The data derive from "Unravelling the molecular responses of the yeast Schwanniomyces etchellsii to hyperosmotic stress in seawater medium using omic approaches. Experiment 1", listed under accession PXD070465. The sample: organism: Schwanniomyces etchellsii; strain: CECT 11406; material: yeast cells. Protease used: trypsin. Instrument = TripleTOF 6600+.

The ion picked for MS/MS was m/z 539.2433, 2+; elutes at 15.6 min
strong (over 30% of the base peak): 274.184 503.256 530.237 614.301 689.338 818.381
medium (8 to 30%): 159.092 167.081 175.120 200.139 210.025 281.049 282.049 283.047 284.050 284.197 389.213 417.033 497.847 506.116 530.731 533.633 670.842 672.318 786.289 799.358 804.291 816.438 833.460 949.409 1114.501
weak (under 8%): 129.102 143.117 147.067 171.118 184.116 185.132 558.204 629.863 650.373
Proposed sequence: QMEWNDVR [0.99]
Modified residues: none | Theoretical neutral mass: 1076.4709 Da | Error: +1.0 ppm | Matched intensity: 53% | Measured neutral mass: 1076.472 Da | Residues whose order the peaks leave open: none
Annotation: 159.092 imm(W), 175.120 y1, 274.184 y2, 389.213 y3, 503.256 y4, 530.237 p-18^2, 530.731 p-17^2, 558.204 b4-17, 672.318 y5-17, 689.338 y5, 786.289 b6-18, 804.291 b6, 818.381 y6, 949.409 y7